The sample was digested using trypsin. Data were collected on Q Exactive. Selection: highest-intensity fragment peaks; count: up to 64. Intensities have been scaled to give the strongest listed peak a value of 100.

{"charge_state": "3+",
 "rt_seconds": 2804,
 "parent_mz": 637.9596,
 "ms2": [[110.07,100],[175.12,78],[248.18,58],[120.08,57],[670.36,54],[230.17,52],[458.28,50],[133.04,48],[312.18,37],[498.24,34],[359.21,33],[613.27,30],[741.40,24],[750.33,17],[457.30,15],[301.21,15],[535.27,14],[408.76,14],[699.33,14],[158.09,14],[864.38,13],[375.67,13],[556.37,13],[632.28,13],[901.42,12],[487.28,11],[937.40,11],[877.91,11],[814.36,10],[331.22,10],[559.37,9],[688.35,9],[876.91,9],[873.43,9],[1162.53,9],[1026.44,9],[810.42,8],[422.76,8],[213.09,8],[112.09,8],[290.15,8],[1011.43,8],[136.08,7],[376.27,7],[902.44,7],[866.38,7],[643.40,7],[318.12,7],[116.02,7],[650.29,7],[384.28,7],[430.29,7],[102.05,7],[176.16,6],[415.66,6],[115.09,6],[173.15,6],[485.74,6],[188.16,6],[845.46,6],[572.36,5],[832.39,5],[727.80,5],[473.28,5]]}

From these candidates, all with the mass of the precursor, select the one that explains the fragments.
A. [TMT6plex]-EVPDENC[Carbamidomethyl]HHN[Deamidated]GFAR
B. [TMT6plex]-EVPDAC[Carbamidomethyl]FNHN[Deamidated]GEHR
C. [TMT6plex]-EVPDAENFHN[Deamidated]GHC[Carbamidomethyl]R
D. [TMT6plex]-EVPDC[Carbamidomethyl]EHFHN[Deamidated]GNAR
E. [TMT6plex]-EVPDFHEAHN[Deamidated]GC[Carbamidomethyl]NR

Option B. Tally of matched b and y ions: 5 for A, 16 for B, 6 for C, 5 for D and 5 for E.

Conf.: 99%
Peak annotations:
| m/z | ion |
|---|---|
| 175.12 | y1 +R |
| 312.18 | y2 +H |
| 498.24 | y4 +GE |
| 613.27 | y5 +N[Deamidated] |
| 750.33 | y6 +H |
| 375.67 | y6++ |
| 864.38 | y7 +N |
| 1011.43 | y8 +F |
| 727.80 | y12++ |
| 359.21 | b1 +[TMT6plex]-E |
| 458.28 | b2 +V |
| 670.36 | b4 +PD |
| 741.40 | b5 +A |
| 901.42 | b6 +C[Carbamidomethyl] |
| 1162.53 | b8 +FN |
| 650.29 | b9++ +H |
| 158.09 | y1-NH3 |
| 331.22 | a1 |
| 430.29 | a2 |
| 873.43 | a6 |
| 632.28 | precursor-NH3+++ |
| 213.09 | PD internal |
| 102.05 | imm(E) |
| 110.07 | imm(H) |
| 112.09 | imm(R-NH3) |
| 120.08 | imm(F) |
| 133.04 | imm(C(cam)) |
| 230.17 | cleaved tag |